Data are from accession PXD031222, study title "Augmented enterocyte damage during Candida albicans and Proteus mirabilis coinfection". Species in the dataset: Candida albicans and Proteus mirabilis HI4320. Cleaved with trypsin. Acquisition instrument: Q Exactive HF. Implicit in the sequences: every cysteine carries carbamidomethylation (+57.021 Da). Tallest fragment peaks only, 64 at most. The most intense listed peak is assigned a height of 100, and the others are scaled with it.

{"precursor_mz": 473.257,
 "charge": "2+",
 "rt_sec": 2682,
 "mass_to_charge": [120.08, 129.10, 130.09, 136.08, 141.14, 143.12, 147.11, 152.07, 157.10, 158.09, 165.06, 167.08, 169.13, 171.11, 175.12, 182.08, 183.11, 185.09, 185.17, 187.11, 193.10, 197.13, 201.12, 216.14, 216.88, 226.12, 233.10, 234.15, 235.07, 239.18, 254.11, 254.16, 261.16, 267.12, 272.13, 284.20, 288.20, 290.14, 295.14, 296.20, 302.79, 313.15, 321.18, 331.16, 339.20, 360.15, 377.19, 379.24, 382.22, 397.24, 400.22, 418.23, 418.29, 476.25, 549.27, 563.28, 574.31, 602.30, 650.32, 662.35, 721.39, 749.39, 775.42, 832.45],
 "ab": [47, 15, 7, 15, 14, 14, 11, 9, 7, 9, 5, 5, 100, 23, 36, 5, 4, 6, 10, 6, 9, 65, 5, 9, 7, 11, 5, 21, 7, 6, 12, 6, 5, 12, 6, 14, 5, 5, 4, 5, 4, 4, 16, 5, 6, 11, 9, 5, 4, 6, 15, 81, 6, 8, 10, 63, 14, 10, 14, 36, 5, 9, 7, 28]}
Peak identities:
y1 +K 147.11
y2 +S 234.15
y3 +S 321.18
y4 +P 418.23
y5 +M 549.27
y6 +T 650.32
y7 +V 749.39
b2 +(+26.02)-VA 197.13
b3 +V 296.20
b4 +T 397.24
y1-H2O 129.10
y1-NH3 130.09
y2-H2O 216.14
y4-H2O 400.22
b4-H2O 379.24
a2 169.13
internal PSS-H2O 254.11
internal PSS 272.13
Top hit: (+26.02)-VAVTMPSSK, probability 85%; another sequence or form, probability 15%
Cleavages seen: 7 of 8 | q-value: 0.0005 | Protein match: Small ribosomal subunit protein uS8 (rpsH, B4F1J8) | Protein's organism: Proteus mirabilis | Residues the ladder does not order: V1-A2